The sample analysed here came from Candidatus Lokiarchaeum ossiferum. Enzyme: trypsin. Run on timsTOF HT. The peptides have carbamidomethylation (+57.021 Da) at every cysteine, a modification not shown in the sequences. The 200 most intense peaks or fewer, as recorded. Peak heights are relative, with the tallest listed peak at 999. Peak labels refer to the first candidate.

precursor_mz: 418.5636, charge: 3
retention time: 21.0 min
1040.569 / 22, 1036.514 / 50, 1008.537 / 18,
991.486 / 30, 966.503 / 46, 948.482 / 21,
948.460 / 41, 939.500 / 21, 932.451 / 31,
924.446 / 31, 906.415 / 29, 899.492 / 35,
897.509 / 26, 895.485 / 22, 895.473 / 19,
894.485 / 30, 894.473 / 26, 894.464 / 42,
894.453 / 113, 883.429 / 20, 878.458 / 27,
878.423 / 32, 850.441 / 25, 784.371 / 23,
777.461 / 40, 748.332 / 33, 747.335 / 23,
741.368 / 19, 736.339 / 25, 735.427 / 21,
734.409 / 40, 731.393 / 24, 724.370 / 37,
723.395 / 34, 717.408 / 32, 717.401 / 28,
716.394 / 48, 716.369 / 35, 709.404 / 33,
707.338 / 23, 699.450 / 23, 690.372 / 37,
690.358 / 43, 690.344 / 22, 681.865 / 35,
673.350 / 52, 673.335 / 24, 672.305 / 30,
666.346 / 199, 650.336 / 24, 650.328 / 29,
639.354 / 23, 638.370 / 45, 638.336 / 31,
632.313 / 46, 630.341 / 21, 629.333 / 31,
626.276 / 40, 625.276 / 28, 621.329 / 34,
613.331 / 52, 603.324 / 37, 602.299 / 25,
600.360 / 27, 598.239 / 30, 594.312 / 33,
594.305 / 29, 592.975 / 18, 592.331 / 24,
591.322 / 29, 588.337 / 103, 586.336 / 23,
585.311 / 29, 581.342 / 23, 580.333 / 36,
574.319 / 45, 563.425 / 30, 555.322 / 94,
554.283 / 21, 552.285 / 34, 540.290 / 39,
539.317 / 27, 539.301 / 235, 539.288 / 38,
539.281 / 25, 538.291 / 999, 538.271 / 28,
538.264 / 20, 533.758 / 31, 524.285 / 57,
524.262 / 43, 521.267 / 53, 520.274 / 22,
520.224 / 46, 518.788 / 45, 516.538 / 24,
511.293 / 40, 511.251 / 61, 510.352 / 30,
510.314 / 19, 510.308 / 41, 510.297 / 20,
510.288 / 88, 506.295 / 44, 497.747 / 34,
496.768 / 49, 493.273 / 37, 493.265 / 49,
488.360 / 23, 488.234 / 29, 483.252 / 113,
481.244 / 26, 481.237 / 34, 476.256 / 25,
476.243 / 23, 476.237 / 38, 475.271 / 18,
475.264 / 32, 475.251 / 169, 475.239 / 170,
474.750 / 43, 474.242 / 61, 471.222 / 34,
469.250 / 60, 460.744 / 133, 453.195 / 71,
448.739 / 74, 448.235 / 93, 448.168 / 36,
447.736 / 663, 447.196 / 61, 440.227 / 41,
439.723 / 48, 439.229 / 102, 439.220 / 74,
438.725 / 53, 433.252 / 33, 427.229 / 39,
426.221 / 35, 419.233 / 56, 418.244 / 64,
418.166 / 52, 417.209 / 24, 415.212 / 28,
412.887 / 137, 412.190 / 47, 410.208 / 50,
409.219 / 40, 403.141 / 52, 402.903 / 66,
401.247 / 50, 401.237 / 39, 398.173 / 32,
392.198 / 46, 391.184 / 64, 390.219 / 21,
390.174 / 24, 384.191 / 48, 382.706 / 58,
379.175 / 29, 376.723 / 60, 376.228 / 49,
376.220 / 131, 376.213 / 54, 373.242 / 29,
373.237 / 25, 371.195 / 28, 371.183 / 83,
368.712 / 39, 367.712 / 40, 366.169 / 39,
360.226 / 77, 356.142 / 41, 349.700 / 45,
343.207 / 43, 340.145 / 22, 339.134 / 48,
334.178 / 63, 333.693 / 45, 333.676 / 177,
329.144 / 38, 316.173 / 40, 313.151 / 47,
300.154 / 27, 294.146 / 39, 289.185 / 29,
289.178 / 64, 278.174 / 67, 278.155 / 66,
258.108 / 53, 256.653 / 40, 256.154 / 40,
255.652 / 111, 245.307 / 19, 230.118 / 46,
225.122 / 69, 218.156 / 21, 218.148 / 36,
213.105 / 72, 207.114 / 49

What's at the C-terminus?
K, lysine.

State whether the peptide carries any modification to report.
No modifications to list.

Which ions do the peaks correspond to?
mz,ion
218.148,y2 +AK
289.185,y3 +A
360.226,y4 +A
475.251,y5 +D
588.337,y6 +I
716.394,y7 +Q
427.229,y8++ +H
401.237,b3 +LRM
538.291,b4 +H
666.346,b5 +Q
333.676,b5++
390.219,b6++ +I
894.464,b7 +D
447.736,b7++
483.252,b8++ +A
554.283,b10++ +AA
349.700,y7-H2O++
520.274,b4-H2O
521.267,b4-NH3
438.725,b7-H2O++
439.220,b7-NH3++
948.460,b8-NH3
474.242,b8-H2O++
373.237,a3
510.297,a4
412.887,precursor-NH3+++
258.108,DAA internal
300.154,IDA internal
329.144,DAAA internal
371.195,IDAA internal
334.178,b5++ isotope
439.723,b7-NH3++ isotope
440.227,b7-NH3++ 2nd isotope
448.235,b7++ isotope
448.739,b7++ 2nd isotope
717.401,y7 isotope
895.473,b7 isotope

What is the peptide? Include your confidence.
LRMHQIDAAAK, probability 99%

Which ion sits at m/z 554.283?
The ion b10++ gives the peak at m/z 554.283; it corresponds to the first 10 residues (LRMHQIDAAA), charge 2+.